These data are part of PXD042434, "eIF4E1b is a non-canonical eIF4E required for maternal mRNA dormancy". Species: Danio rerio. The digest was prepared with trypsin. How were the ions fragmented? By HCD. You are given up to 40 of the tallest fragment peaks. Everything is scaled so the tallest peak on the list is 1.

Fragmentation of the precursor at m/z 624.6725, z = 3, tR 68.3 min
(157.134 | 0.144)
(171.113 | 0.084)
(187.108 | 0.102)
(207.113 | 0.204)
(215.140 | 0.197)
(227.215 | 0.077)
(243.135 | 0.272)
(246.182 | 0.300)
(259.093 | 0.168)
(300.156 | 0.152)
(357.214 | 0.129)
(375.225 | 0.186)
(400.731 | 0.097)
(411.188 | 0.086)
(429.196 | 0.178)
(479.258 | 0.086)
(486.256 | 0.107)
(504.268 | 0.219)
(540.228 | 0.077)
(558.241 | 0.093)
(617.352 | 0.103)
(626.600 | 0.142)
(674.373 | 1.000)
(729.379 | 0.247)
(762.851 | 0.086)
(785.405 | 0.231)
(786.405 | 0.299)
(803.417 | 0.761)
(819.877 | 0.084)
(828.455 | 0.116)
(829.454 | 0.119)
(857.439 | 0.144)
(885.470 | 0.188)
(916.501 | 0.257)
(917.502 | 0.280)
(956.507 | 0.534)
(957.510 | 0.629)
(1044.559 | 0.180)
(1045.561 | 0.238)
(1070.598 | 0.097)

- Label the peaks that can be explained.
  171.11	internal-GL
215.14	internal-LE-CO
243.14	internal-LE
246.18	y2
259.09	internal-EE
300.16	internal-LEG
357.21	y3-H2O
375.23	y3
429.20	internal-EGLE
486.26	y4-H2O
504.27	y4
617.35	y5
674.37	y6
729.38	b6
785.41	y7-H2O
803.42	y7
828.46	b7
829.45	b7 13C
885.47	b8
916.50	y8
917.50	y8 13C
956.51	b9
957.51	b9 13C
1044.56	y10

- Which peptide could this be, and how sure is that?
  * KKLEDDVGALEGLEEVK	confident

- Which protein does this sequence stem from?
  Myosin-10 isoform X1 (myh10, A0A8M3BA62), residues 1419 to 1435.

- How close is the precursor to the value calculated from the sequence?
  Expected m/z 624.6702; deviation +3.7 ppm.